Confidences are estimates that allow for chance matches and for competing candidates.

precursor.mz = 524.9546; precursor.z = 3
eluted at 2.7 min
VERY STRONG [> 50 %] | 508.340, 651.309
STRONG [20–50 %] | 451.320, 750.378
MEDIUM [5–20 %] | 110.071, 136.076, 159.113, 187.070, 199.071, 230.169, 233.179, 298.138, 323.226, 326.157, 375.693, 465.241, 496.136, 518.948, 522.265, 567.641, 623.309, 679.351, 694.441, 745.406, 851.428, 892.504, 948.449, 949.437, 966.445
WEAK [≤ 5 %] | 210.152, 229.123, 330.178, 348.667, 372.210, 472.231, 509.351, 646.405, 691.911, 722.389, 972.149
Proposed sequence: [TMTpro]-C[Carbamidomethyl]GEVESVGK[TMTpro]
Reliability: almost certain
Next best: none close
PTMs: a TMTpro tag on the N-terminus, carbamidomethylation on C1 and a TMTpro tag on K9 | Precursor mass error: -3.5 ppm | Share of listed intensity explained: 61% | Bonds covered: 8 of 8 | Protein's organism: Homo sapiens | Measured neutral mass: 1571.842 Da | Residues whose order the peaks leave open: none
Peaks accounted for: 187.070 -> int(GE), 451.320 -> y1, 465.241 -> b1, 508.340 -> y2, 518.948 -> p-H2O+++, 522.265 -> b2, 623.309 -> a3, 651.309 -> b3, 694.441 -> y4, 750.378 -> b4, 948.449 -> b6-H2O, 966.445 -> b6

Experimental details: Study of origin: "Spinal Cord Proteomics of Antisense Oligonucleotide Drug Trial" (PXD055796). This one is from Homo sapiens. Sample conditions: run type: fraction series; material: spinal cord tissue; extract: high-pH reversed-phase peptide fraction; fraction: 60. The sample was digested using trypsin. Tandem mass spectra were obtained on Orbitrap Astral by means of HCD fragmentation.